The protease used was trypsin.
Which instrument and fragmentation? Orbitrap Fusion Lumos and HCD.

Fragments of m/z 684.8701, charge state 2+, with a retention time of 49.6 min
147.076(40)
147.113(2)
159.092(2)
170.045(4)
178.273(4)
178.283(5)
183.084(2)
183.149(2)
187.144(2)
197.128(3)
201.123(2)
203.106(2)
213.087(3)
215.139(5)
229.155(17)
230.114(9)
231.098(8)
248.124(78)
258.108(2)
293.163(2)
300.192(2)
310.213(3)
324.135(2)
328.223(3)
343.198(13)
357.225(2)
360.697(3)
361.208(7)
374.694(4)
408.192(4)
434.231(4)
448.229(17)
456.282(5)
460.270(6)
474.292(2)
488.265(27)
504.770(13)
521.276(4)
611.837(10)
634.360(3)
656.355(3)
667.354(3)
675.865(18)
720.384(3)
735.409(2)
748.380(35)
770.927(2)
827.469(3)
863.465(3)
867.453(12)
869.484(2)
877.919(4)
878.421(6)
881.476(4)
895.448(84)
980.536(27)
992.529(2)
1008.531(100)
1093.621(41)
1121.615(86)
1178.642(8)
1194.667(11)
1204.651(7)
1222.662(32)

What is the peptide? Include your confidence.
1) RSLMPYFLLTQ (prob. 0.99)

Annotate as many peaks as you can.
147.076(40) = y1+
147.113(2) = unknown
159.092(2) = unknown
170.045(4) = unknown
178.273(4) = unknown
178.283(5) = unknown
183.084(2) = unknown
183.149(2) = unknown
187.144(2) = int LT-CO
197.128(3) = int LT-H2O
201.123(2) = int SL
203.106(2) = unknown
213.087(3) = unknown
215.139(5) = int LT
229.155(17) = unknown
230.114(9) = y2-H2O+
231.098(8) = y2-NH3+
248.124(78) = y2+
258.108(2) = unknown
293.163(2) = b5++
300.192(2) = unknown
310.213(3) = int LLT-H2O
324.135(2) = unknown
328.223(3) = int LLT
343.198(13) = y3-H2O+
357.225(2) = b3+
360.697(3) = unknown
361.208(7) = y3+
374.694(4) = b6++
408.192(4) = int PYF
434.231(4) = unknown
448.229(17) = b7++
456.282(5) = y4-H2O+
460.270(6) = a4+
474.292(2) = y4+
488.265(27) = b4+
504.770(13) = b8++
521.276(4) = int PYFL
611.837(10) = b10++
634.360(3) = int PYFLL
656.355(3) = unknown
667.354(3) = unknown
675.865(18) = precursor-H2O++
720.384(3) = a6+
735.409(2) = int PYFLLT
748.380(35) = b6+
770.927(2) = unknown
827.469(3) = unknown
863.465(3) = y7-H2O+
867.453(12) = a7+
869.484(2) = unknown
877.919(4) = unknown
878.421(6) = b7-NH3+
881.476(4) = y7+
895.448(84) = b7+
980.536(27) = a8+
992.529(2) = unknown
1008.531(100) = b8+
1093.621(41) = a9+
1121.615(86) = b9+
1178.642(8) = unknown
1194.667(11) = a10+
1204.651(7) = b10-H2O+
1222.662(32) = b10+

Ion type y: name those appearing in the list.
y1, y2, y3, y4 and y7.